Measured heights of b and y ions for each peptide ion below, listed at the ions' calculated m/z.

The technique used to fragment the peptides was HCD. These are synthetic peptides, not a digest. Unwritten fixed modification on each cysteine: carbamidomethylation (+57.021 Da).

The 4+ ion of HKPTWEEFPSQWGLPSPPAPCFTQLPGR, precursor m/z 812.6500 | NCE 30
175.1190 10 y1
232.1404 4 y2
285.6715 1 y5(2+)
329.1932 56 y3
336.1954 1 y6(2+)
390.1954 1 b6(2+)
442.2773 27 y4
454.7167 3 b7(2+)
464.2616 1 b4
489.7449 2 y8(2+)
528.2509 6 b8(2+)
537.5844 3 b13(3+)
538.2713 100 y9(2+)
570.3358 20 y5
573.7899 1 y10(2+)
575.2791 2 b14(3+)
576.7773 2 b9(2+)
622.3162 4 y11(2+)
670.8427 93 y12(2+)
684.3226 9 b11(2+)
714.3586 2 y13(2+)
762.8850 4 y14(2+)
777.3622 8 b12(2+)
779.3835 5 b6
805.8730 36 b13(2+)
818.4519 51 y7
862.4150 30 b14(2+)
908.4261 6 b7
910.9414 2 b15(2+)
940.9774 3 y17(2+)
954.4574 13 b16(2+)
978.4825 27 y8
1002.9838 1 b17(2+)
1037.5112 1 y27(3+)
1051.5101 2 b18(2+)
1055.4945 16 b8
1075.5353 68 y9
1087.0287 7 b19(2+)
1146.5724 8 y10
1152.5472 1 b9
1170.5834 2 y21(2+)
1239.5793 2 b10
1243.6252 16 y11
1340.6780 7 y12
1367.6378 6 b11
1427.7100 2 y13
1524.7628 5 y14
1553.7172 2 b12
1610.7386 3 b13
1723.8228 9 b14

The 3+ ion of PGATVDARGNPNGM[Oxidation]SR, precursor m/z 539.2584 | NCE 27
155.0815 15 b2
175.1190 1 y1
226.1186 14 b3
327.1663 6 b4
339.1554 4 y6(2+)
384.7036 1 b8(2+)
426.2347 3 b5
466.2079 2 y4
470.2358 4 b10(2+)
502.7382 1 y9(2+)
518.7621 1 b11(2+)
538.2567 75 y10(2+)
541.2617 17 b6
575.7836 1 b12(2+)
580.2508 1 y5
595.7702 22 y11(2+)
645.3044 25 y12(2+)
677.3035 4 y6
677.8121 1 b14(2+)
695.8282 40 y13(2+)
721.3281 1 b15(2+)
731.3468 40 y14(2+)
759.8575 100 y15(2+)
848.3679 1 y8
939.4643 2 b10

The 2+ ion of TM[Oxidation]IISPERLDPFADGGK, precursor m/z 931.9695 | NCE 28
147.1128 7 y1
204.1343 14 y2
249.0903 19 b2
261.1557 39 y3
362.1744 19 b3
376.1827 18 y4
447.2198 15 y5
475.2585 4 b4
691.3409 100 y7
807.9279 11 y15(2+)
1075.5531 5 y10
1172.5980 61 b10
1301.6484 12 y12
1388.6804 12 y13
1602.7832 12 b14

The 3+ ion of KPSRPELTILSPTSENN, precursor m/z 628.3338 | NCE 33
133.0608 100 y1
157.0972 7 b3(2+)
226.1550 6 b2
235.1477 2 b4(2+)
247.1037 58 y2
376.1463 3 y3
404.7374 5 b7(2+)
455.2613 23 b8(2+)
469.2881 9 b4
511.8033 48 b9(2+)
568.3453 49 b10(2+)
611.8613 80 b11(2+)
660.3877 8 b12(2+)
661.2787 7 y6
695.3835 3 b6
710.9116 13 b13(2+)
748.3108 3 y7
754.4276 8 b14(2+)
818.9489 6 b15(2+)
909.5153 12 b8
1022.5993 19 b9
1135.6833 15 b10
1222.7155 15 b11

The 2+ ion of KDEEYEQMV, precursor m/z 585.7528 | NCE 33
118.0863 100 y1
244.1292 26 b2
249.1267 71 y2
373.1718 13 b3
377.1853 5 y3
397.6638 10 b6(2+)
461.6931 3 b7(2+)
502.2144 41 b4
665.2777 60 b5
794.3203 53 b6
922.3788 68 b7
1053.4193 14 b8

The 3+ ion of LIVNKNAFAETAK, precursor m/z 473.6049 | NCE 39
147.1128 100 y1
218.1499 69 y2
227.1754 61 b2
319.1976 88 y3
426.2165 4 y8(2+)
448.2402 42 y4
490.2640 31 y9(2+)
519.2773 94 y5
547.2855 23 y10(2+)
596.8196 6 y11(2+)
666.3457 59 y6
737.3828 69 y7
753.4617 5 b7
851.4258 92 y8
979.5208 26 y9
1093.5636 12 y10

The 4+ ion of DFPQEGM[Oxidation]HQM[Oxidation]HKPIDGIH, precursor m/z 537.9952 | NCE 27
156.0768 36 y1
263.1026 12 b2
326.1767 8 y6(2+)
326.1823 8 y3
441.2092 2 y4
532.2713 7 y9(2+)
554.5889 7 y14(3+)
570.2572 3 b14(3+)
597.2751 6 y15(3+)
629.6260 100 y16(3+)
651.3461 8 y6
831.3798 3 y14(2+)

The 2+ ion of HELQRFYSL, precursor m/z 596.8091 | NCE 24
110.0706 38 imm(H)
132.1019 3 y1
219.1339 13 y2
267.1088 66 b2
380.1928 9 b3
406.2141 7 b6(2+)
487.7458 56 b7(2+)
508.2514 8 b4
531.2618 56 b8(2+)
664.3525 4 b5
685.3668 9 y5
811.4210 4 b6
813.4254 17 y6
926.5094 100 y7
974.4843 10 b7
1055.5520 65 y8

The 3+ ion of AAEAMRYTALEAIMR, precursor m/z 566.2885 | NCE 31
143.0815 36 b2
175.1190 13 y1
210.1254 1 y3(2+)
245.6440 1 y4(2+)
272.1241 11 b3
306.1594 12 y2
310.1653 1 y5(2+)
315.6550 1 b6(2+)
343.1612 3 b4
366.7073 3 y6(2+)
397.1867 1 b7(2+)
402.2258 1 y7(2+)
419.2435 15 y3
447.7105 5 b8(2+)
483.2291 2 b9(2+)
490.2806 45 y4
539.7711 1 b10(2+)
604.2924 1 b11(2+)
612.3319 7 y10(2+)
619.3232 51 y5
630.3028 3 b6
677.8521 23 y11(2+)
696.3530 1 b13(2+)
713.3707 60 y12(2+)
732.4073 18 y6
777.8920 100 y13(2+)
793.3661 2 b7
803.4444 11 y7
813.4105 19 y14(2+)
894.4138 6 b8
904.4921 3 y8
965.4509 19 b9
1067.5554 1 y9
1078.5350 5 b10
1207.5776 1 b11
1278.6147 1 b12

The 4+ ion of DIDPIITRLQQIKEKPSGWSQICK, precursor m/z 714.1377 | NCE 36
147.1128 54 y1
229.1183 90 b2
307.1435 100 y2
344.1452 33 b3
420.2275 25 y3
441.1980 8 b4
531.7555 18 y9(2+)
548.2861 9 y4
554.2820 4 b5
595.8030 10 y10(2+)
635.3181 24 y5
659.3774 3 b17(3+)
660.3243 6 y11(2+)
724.3718 9 y12(2+)
729.7283 13 y18(3+)
767.4230 37 y19(3+)
768.4138 17 b7
805.1177 17 y20(3+)
832.4725 6 b14(2+)
837.4686 45 y21(3+)
875.8109 14 y22(3+)
878.4189 9 y7
965.4509 10 y8
1037.5990 3 b9
1062.5037 61 y9
1150.6309 7 y19(2+)
1190.5986 5 y10